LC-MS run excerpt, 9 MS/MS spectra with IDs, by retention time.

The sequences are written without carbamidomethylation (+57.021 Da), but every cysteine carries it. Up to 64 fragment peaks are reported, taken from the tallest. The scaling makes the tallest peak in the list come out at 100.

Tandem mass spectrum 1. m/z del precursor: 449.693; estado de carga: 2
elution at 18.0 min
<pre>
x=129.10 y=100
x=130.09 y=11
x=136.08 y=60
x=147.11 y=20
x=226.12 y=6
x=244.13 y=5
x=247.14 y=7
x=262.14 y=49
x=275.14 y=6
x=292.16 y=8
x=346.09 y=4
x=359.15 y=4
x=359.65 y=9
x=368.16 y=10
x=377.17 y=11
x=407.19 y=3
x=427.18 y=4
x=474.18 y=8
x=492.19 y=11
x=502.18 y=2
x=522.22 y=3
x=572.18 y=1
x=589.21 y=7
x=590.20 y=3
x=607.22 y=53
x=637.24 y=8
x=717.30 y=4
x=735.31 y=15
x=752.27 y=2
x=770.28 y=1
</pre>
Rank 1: TTDFGDDK (0.90)
Bond coverage: 3 of 7; Protein: Arginine--tRNA ligase (argS, Q9X5M0)
Ion assignments: [(129.10, "y1-H2O"), (130.09, "y1-NH3"), (147.11, "y1"), (244.13, "y2-H2O"), (262.14, "y2"), (359.15, "y3-H2O"), (377.17, "y3"), (522.22, "b5"), (637.24, "b6"), (752.27, "b7")]

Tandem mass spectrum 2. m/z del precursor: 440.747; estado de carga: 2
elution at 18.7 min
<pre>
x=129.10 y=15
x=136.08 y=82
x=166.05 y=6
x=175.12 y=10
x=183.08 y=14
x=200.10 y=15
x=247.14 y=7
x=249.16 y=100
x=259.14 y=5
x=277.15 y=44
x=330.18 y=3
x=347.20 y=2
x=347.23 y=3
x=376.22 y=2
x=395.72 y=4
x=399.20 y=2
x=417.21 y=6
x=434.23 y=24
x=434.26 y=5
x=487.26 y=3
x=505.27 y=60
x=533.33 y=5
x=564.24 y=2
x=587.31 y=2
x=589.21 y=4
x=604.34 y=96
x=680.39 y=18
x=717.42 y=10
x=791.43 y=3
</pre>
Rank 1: YLVASATR (0.99)
Bond coverage: 6 of 7; Protein: ESX-1 secretion system protein EccE1 (eccE1, A0QNL0)
Ion assignments: [(136.08, "imm Y"), (175.12, "y1"), (249.16, "a2"), (259.14, "y2-NH3"), (277.15, "b2"), (330.18, "y3-NH3"), (347.20, "y3"), (376.22, "b3"), (417.21, "y4-NH3"), (434.23, "y4"), (487.26, "y5-H2O"), (505.27, "y5"), (587.31, "b6-H2O"), (604.34, "y6"), (717.42, "y7")]

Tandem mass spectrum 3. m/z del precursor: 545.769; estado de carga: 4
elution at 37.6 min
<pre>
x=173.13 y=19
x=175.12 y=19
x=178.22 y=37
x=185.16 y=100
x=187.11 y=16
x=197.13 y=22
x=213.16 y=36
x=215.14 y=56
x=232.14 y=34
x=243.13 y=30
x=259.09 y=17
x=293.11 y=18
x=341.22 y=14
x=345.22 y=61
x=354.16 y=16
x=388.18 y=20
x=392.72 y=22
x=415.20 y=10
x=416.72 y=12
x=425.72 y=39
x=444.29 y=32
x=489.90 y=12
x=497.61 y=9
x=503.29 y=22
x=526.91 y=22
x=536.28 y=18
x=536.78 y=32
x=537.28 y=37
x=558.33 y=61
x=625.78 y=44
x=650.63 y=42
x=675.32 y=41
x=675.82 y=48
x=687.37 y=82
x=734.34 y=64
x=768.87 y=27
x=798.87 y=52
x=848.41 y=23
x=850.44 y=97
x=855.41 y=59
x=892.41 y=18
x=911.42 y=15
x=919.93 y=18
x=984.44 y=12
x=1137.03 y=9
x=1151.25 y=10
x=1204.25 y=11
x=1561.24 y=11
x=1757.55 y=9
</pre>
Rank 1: LVEELEDACDKFEVAKER (0.90)
Bond coverage: 7 of 17; Protein: Acyl-acyl-carrier protein desaturase DesA1 (des, I7FL78)
Ion assignments: [(175.12, "y1"), (185.16, "a2"), (213.16, "b2"), (489.90, "y12^3"), (503.29, "y4"), (734.34, "y12^2"), (798.87, "y13^2"), (855.41, "y14^2"), (911.42, "y15-NH3^2"), (919.93, "y15^2"), (984.44, "y16^2")]

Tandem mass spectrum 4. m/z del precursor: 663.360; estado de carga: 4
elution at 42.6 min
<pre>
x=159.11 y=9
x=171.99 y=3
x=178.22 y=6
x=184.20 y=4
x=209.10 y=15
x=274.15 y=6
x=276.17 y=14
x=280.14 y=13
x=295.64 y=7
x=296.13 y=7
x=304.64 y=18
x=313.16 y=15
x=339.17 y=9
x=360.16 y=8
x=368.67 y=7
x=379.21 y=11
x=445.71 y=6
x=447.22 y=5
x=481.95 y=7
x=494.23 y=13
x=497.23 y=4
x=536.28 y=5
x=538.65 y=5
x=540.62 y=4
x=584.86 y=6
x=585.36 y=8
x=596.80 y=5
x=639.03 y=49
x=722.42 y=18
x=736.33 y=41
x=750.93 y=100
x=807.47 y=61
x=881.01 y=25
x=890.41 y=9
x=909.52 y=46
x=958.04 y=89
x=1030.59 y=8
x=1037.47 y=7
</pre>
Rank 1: AHAVDNQPGFLGFQLLRPVKGETR (0.99)
Bond coverage: 13 of 23; Protein: Antibiotic biosynthesis monooxygenase (MSMEI_5928, I7GFE7)
Ion assignments: [(209.10, "b2"), (276.17, "y2"), (280.14, "b3"), (295.64, "b6-H2O^2"), (296.13, "b6-NH3^2"), (304.64, "b6^2"), (360.16, "b7-NH3^2"), (368.67, "b7^2"), (379.21, "b4"), (445.71, "b9^2"), (481.95, "y12^3"), (494.23, "b5"), (538.65, "y14^3"), (584.86, "y10^2"), (585.36, "y10^2 isotope"), (639.03, "y17^3"), (722.42, "y12^2"), (736.33, "b7"), (750.93, "y13^2"), (807.47, "y14^2"), (881.01, "y15^2"), (890.41, "b9"), (909.52, "y16^2"), (958.04, "y17^2"), (1037.47, "b10")]

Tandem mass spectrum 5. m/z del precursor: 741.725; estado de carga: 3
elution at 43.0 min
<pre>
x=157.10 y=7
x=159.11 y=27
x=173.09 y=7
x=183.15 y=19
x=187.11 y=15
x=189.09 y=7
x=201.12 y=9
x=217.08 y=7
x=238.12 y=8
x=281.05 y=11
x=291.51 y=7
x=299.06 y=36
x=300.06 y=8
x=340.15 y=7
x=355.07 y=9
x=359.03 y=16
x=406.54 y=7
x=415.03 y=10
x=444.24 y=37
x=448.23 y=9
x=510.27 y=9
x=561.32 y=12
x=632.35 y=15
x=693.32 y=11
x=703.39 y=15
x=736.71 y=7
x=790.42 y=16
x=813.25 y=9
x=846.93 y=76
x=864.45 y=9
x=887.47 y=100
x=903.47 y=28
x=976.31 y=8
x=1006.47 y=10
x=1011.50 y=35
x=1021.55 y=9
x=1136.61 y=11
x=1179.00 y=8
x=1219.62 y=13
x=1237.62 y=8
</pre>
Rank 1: EAPVVPHGTVSYVPSAAIICR (0.90)
Bond coverage: 8 of 20; Protein: Pre-mycofactocin glycosyltransferase (mftF, A0QSC1)
Ion assignments: [(173.09, "a2"), (444.24, "y8^2"), (448.23, "y3"), (561.32, "y4"), (632.35, "y5"), (703.39, "y6"), (790.42, "y7"), (864.45, "y16^2"), (887.47, "y8"), (1219.62, "b12-H2O"), (1237.62, "b12")]

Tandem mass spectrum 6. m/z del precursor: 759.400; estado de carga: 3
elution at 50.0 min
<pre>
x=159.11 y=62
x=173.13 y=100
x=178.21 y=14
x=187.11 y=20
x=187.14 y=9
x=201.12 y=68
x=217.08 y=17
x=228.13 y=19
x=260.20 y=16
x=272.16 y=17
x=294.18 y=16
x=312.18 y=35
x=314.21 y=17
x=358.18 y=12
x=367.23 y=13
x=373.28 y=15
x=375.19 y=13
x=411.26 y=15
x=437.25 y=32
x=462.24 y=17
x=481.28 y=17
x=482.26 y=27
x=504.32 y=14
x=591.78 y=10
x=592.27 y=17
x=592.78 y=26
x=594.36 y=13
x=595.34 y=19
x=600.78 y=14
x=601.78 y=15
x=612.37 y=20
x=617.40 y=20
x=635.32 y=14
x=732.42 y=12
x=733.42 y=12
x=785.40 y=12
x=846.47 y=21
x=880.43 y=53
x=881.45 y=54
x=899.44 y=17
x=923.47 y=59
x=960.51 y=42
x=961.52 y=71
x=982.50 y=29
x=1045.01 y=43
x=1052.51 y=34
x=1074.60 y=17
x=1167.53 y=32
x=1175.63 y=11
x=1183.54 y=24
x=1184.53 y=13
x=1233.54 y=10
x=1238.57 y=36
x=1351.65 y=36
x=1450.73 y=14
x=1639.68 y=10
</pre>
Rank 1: SLISNPTLVLADEPTANLDHR (0.99)
Bond coverage: 10 of 20; Protein: ABC transporter related protein (MSMEI_2465, I7FJL6)
Ion assignments: [(173.13, "a2"), (201.12, "b2"), (312.18, "y2"), (314.21, "b3"), (411.26, "PTLV internal"), (462.24, "y8^2"), (881.45, "y16^2"), (923.47, "y8"), (1052.51, "y9"), (1167.53, "y10"), (1238.57, "y11"), (1351.65, "y12"), (1450.73, "y13")]

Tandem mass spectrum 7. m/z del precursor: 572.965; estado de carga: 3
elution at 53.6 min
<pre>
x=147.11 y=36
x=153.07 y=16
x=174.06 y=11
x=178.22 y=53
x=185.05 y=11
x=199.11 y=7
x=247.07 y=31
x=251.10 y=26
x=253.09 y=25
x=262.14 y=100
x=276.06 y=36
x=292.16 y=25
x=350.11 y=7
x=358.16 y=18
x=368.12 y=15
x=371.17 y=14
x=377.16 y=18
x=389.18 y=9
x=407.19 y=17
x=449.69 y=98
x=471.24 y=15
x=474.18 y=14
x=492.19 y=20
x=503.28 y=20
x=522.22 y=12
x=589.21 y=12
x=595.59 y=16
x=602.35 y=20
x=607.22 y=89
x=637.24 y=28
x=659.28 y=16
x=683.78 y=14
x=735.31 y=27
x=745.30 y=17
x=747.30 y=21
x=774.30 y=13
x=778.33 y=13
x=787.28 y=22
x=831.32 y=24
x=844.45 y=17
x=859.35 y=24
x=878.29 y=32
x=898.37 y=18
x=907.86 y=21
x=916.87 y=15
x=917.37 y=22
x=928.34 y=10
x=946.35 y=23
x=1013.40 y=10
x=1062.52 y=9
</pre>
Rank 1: IDEIIASMNQVAEGVK (0.90)
Bond coverage: 7 of 15; Protein: Glycerol-3-phosphate dehydrogenase [NAD(P)+] (gpsA, A0QRJ6)
Ion assignments: [(147.11, "y1"), (358.16, "b3"), (471.24, "b4"), (503.28, "y5"), (602.35, "y6"), (844.45, "y8"), (1062.52, "y10")]

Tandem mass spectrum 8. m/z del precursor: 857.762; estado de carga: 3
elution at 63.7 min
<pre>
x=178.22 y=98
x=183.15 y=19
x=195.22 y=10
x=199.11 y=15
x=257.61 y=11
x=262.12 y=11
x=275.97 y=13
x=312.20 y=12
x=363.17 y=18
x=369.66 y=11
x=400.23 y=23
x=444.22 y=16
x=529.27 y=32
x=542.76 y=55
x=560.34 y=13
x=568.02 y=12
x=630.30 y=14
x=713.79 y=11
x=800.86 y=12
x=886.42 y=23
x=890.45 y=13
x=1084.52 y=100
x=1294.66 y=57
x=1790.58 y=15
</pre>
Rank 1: FNTVWTNAETLPLPTEIDEPQR (0.90)
Bond coverage: 7 of 21; Protein: Hydrolase (MSMEG_6112, A0R595)
Ion assignments: [(199.11, "PT internal"), (262.12, "b2"), (363.17, "b3"), (400.23, "y3"), (444.22, "b4-H2O"), (529.27, "y4"), (542.76, "y9^2"), (630.30, "b5-H2O"), (886.42, "y7"), (1084.52, "y9"), (1294.66, "y11")]

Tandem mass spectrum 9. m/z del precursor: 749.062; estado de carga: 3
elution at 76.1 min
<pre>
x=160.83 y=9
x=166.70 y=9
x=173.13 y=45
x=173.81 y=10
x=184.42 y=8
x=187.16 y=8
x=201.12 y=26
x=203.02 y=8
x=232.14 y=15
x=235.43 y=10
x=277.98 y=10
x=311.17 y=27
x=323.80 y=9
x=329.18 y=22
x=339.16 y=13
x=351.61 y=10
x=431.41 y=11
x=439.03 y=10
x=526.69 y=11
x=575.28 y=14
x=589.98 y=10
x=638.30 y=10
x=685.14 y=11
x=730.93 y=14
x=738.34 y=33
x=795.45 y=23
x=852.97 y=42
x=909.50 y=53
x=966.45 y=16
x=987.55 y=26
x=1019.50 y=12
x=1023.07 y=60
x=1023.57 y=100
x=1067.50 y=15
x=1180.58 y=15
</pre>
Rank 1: EAGVPVLLNTALTDLYVEDGR (0.90)
Bond coverage: 6 of 20; Protein: 3-oxosteroid 1-dehydrogenase (ksdD, A0R4S9)
Ion assignments: [(232.14, "y2"), (311.17, "LNT-H2O internal"), (329.18, "LNT internal"), (339.16, "b4-H2O"), (575.28, "y5"), (738.34, "y6"), (966.45, "y8"), (1067.50, "y9"), (1180.58, "y10")]

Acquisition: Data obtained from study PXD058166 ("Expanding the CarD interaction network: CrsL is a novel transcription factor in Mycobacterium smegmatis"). Organism(s): Mycolicibacterium smegmatis. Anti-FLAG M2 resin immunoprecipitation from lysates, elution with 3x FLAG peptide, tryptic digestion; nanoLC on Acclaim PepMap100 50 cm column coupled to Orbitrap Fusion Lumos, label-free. The sample: material: cells; genotype: ApeB-FLAG; treatment: anhydrotetracycline induction; dose: 10 ng/mL anhydrotetracycline; time: stationary phase (24 h); medium: Middlebrook 7H9 with 0.2% glycerol and 0.05% Tween 80; extract: anti-FLAG immunoprecipitation eluate. Protease: trypsin. MS2 spectra: HCD, acquired on Orbitrap Fusion Lumos.